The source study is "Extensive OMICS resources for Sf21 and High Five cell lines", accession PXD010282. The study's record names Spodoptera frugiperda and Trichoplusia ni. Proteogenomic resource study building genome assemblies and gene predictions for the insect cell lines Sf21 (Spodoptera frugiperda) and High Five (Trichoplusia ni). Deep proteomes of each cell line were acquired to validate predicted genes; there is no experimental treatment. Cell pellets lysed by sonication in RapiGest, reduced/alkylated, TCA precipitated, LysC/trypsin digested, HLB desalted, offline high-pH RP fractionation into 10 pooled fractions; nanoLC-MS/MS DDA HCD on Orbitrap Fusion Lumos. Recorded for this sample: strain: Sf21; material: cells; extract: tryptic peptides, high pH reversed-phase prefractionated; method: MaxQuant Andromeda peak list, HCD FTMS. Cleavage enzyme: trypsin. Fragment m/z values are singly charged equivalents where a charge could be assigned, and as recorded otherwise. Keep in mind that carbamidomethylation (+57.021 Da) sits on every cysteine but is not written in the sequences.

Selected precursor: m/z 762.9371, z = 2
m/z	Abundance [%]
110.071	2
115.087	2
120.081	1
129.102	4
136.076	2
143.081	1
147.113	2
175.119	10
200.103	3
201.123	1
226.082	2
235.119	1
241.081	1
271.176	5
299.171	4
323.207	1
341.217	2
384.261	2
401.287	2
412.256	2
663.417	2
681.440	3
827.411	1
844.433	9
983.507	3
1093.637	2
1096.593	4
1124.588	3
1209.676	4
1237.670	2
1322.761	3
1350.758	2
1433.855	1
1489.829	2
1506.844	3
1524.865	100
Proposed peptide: AAGVLLRPGCELLR (confidence 99%)
Elemental formula: C66H117N21O18S; Error: -0.6 ppm; Backbone bonds with an ion: 8 of 13; Measured neutral mass: 1523.860 Da; Residues whose order the peaks leave open: L6-R7, P8-E11
Ions assigned:
115.087  a2
143.081  b2
175.119  y1
200.103  b3
271.176  y2-NH3
299.171  b4
341.217  AGVL internal
384.261  y3-NH3
401.287  y3
412.256  b5
681.440  b7
827.411  y7-NH3
844.433  y7
983.507  y8-NH3
1096.593  y9-NH3
1124.588  b11
1209.676  y10-NH3
1237.670  b12
1322.761  a13
1350.758  b13
1524.865  prec